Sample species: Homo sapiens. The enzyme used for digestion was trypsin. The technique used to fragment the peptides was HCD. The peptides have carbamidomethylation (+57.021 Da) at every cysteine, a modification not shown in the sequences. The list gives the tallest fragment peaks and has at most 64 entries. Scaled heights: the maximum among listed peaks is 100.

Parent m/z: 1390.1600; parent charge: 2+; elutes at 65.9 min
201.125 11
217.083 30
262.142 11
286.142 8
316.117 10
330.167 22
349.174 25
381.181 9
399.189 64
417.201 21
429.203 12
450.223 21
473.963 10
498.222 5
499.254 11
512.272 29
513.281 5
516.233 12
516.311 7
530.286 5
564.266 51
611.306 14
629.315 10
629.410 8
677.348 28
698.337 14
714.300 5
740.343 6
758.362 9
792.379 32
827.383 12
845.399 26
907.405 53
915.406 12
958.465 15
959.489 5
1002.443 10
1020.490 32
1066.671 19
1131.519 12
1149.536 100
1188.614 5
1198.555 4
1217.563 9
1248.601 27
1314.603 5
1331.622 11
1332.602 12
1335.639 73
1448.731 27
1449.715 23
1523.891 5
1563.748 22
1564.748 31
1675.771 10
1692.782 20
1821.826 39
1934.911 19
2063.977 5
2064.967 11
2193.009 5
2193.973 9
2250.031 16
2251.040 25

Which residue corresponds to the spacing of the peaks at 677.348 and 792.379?
For a gap of 115.031, the match is aspartate (D), with residue mass 115.027.

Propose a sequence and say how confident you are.
SEISIGEEIEEDLSVEIDDINTSDK
Conf.: secure
Also possible: n/a

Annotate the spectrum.
262.14 = y2, 349.17 = y3, 450.22 = y4, 564.27 = y5, 677.35 = y6, 792.38 = y7, 907.41 = y8, 1020.49 = y9, 1149.54 = y10, 1248.60 = y11, 1335.64 = y12, 1448.73 = y13, 1563.75 = y14, 1692.78 = y15, 1821.83 = y16, 1934.91 = y17, 2063.98 = y18, 2193.01 = y19, 2250.03 = y20, 217.08 = b2, 330.17 = b3, 417.20 = b4, 530.29 = b5, 845.40 = b8, 1131.52 = y10-H2O, 1675.77 = y15-NH3, 399.19 = b4-H2O, 512.27 = b5-H2O, 698.34 = b7-H2O, 827.38 = b8-H2O, 1198.56 = b11-H2O, 201.13 = internal-IS, 316.12 = internal-GEE, 429.20 = internal-IGEE, 1564.75 = y14 isotope, 2251.04 = y20 isotope

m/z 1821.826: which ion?
The peak at m/z 1821.826 comes from y16, that is, the last 16 residues (EEDLSVEIDDINTSDK), charge 1+.

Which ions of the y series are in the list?
y2, y3, y4, y5, y6, y7, y8, y9, y10, y11, y12, y13, y14, y15, y16, y17, y18, y19 and y20.

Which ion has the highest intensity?
Ion y10 is the peak at m/z 1149.536: the last 10 residues (EIDDINTSDK), charge 1+.